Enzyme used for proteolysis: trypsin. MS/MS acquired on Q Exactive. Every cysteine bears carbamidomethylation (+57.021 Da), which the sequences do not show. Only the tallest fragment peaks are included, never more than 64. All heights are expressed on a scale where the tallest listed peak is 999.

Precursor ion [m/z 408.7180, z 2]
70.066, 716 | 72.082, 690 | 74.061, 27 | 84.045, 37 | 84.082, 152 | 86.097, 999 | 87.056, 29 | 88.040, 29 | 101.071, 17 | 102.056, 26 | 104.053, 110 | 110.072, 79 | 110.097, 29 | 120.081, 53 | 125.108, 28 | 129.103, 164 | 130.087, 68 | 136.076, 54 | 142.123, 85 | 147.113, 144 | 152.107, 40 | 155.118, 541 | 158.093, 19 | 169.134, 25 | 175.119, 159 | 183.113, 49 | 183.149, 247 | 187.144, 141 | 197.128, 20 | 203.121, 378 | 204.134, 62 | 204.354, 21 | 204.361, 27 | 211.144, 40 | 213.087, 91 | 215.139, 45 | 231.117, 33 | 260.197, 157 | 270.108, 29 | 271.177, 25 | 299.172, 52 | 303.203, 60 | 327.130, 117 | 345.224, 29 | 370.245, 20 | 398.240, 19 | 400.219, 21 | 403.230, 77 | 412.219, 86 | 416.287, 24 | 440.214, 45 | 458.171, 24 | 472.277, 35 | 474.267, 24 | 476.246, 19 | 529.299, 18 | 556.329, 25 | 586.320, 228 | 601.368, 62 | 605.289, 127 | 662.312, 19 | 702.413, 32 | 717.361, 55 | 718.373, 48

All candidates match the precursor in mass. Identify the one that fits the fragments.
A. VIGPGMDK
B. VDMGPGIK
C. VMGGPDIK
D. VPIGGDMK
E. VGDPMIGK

The answer is VMGGPDIK, option C. Counting the matched b and y ions gives 2 for A, 3 for B, 7 for C, 3 for D and 3 for E.

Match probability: 99%
Peak assignments: {"147.113": "y1 +K", "260.197": "y2 +I", "472.277": "y4 +PD", "529.299": "y5 +G", "586.320": "y6 +G", "717.361": "y7 +M", "231.117": "b2 +VM", "129.103": "y1-H2O", "130.087": "y1-NH3", "203.121": "a2", "213.087": "PD internal", "270.108": "GPD internal", "327.130": "GGPD internal", "70.066": "imm P", "72.082": "imm V", "84.082": "imm K-NH3", "86.097": "imm L/I", "88.040": "imm D", "104.053": "imm M"}